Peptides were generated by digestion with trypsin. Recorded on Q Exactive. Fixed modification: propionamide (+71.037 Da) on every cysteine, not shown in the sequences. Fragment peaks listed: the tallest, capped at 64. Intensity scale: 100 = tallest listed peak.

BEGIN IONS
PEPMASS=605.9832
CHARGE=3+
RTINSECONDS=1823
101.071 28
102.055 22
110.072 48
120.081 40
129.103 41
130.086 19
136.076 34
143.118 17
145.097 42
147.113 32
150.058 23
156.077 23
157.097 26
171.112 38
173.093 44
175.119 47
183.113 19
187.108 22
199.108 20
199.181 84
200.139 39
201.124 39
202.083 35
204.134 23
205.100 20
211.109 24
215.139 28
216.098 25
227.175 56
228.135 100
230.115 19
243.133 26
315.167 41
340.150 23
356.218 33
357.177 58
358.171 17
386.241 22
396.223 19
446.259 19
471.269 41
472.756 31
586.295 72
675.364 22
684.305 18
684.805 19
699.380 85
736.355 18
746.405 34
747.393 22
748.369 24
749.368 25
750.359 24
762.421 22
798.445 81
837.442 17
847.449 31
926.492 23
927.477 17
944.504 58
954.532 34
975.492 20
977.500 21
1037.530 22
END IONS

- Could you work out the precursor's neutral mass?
  Neutral mass = 3 × (m/z − 1.00728) = 1814.928 Da.

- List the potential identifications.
  ILEVSNTDPTATQLEGK
Probability correct: 0.99

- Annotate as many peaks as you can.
  101.071 [imm(Q)] | 102.055 [imm(E)] | 129.103 [y1-H2O] | 130.086 [y1-NH3] | 147.113 [y1] | 187.108 [y2-NH3] | 199.181 [a2] | 204.134 [y2] | 227.175 [b2] | 315.167 [y3-H2O] | 356.218 [b3] | 446.259 [y4] | 472.756 [y9++] | 675.364 [y6] | 746.405 [y7] | 847.449 [y8] | 926.492 [y9-H2O] | 927.477 [y9-NH3] | 944.504 [y9]

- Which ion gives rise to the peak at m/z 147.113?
  m/z 147.113 = y1; the last residue (K), charge 1+.

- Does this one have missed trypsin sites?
  No.

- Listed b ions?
  b2 and b3.

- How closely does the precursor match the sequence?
  Theory gives m/z 605.9827; the error is then +0.9 ppm.